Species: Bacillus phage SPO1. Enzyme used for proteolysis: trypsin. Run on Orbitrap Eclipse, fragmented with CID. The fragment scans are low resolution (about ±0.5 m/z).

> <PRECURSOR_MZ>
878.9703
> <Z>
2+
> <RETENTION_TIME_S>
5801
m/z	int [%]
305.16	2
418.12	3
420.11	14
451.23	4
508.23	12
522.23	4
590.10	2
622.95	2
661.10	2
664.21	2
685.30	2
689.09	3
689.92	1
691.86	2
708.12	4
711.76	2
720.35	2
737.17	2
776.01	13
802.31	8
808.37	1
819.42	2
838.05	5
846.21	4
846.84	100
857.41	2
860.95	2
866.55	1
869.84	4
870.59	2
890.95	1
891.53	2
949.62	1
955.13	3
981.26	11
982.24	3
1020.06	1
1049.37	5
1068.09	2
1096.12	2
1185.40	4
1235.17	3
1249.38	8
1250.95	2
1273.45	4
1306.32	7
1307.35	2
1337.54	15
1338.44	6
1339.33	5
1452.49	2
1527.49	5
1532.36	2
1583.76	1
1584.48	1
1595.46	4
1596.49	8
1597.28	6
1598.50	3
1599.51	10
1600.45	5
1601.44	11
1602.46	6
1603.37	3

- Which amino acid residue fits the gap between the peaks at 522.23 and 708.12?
  Gap of 185.89 observed, consistent with residue mass 186.08 for tryptophan (W).

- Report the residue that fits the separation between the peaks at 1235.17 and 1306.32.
  The step is 71.15; alanine (A) has residue mass 71.04 and matches it.

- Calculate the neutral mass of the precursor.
  Result 1755.926 Da; calc: (m/z − 1.00728) × 2.

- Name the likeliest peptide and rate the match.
  [TMTpro]-LNEDGSEWAK[TMTpro]
Match confidence: secure, 99%

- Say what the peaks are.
  418.12  b(1)
451.23  y(1)
522.23  y(2)
661.10  b(3)
708.12  y(3)
776.01  b(4)
869.84  parent-H2O^2
981.26  y(6)
982.24  y(6) M+1
1049.37  b(7)
1235.17  b(8)
1306.32  b(9)
1307.35  b(9) M+1

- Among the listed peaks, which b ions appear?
  b1, b3, b4, b7, b8 and b9.

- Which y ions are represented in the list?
  y1, y2, y3 and y6.

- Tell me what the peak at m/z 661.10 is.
  The m/z 661.10 peak is b(3), meaning the first 3 residues (LNE), charge 1+.

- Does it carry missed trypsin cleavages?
  There are none.